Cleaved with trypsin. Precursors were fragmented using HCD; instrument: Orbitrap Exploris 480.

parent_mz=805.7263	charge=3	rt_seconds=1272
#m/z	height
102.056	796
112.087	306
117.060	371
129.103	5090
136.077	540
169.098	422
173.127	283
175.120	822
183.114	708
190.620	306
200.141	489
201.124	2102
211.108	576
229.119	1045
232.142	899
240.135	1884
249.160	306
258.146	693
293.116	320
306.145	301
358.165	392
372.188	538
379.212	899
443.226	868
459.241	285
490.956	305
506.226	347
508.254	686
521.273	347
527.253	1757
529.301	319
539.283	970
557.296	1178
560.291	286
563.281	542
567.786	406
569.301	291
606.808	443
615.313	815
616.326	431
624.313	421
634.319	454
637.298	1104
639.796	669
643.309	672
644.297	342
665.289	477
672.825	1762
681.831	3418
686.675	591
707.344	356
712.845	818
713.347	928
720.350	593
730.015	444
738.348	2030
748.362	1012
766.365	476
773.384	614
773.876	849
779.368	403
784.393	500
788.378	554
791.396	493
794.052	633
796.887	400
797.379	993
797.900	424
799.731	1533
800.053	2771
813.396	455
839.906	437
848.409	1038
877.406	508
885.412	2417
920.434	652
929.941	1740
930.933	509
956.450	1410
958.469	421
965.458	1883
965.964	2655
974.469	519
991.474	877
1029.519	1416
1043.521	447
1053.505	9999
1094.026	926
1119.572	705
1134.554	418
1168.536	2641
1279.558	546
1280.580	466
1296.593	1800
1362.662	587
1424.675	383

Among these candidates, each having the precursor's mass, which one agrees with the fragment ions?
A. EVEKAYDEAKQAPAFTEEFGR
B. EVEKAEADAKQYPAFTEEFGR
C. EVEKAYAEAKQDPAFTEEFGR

EVEKAYAEAKQDPAFTEEFGR (C).

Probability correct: 99%
Peak labels: y1 = 175.12, y2 = 232.14, y3 = 379.21, y4 = 508.25, y5 = 637.30, y6 = 738.35, y7 = 885.41, y8 = 956.45, y9 = 1053.51, y9++ = 527.25, y10 = 1168.54, y11 = 1296.59, y12 = 1424.68, y12++ = 712.85, y13++ = 748.36, y15++ = 848.41, y16++ = 929.94, y17++ = 965.46, y18++ = 1029.52, y18+++ = 686.68, y19++ = 1094.03, b2 = 229.12, b3 = 358.17, b5 = 557.30, b6 = 720.35, b7 = 791.40, b8 = 920.43, b9 = 991.47, b10 = 1119.57, b10++ = 560.29, b11++ = 624.31, b12 = 1362.66, b12++ = 681.83, y11-NH3 = 1279.56, y11-H2O++ = 639.80, y15-NH3++ = 839.91, y20-H2O++ = 1134.55, b2-H2O = 211.11, b5-H2O = 539.28, b7-H2O = 773.38, b11-H2O++ = 615.31, b12-H2O++ = 672.83, a1 = 102.06, a2 = 201.12, a5 = 529.30, precursor-H2O+++ = 799.73, precursor-NH3+++ = 800.05, internal PA = 169.10, internal KA = 200.14, internal EK-H2O = 240.14, internal EK = 258.15, internal AYA = 306.15, internal KQD = 372.19, internal AKQD = 443.23, imm(R-NH3) = 112.09, imm(Y) = 136.08, y12++ iso1 = 713.35, y17++ iso1 = 965.96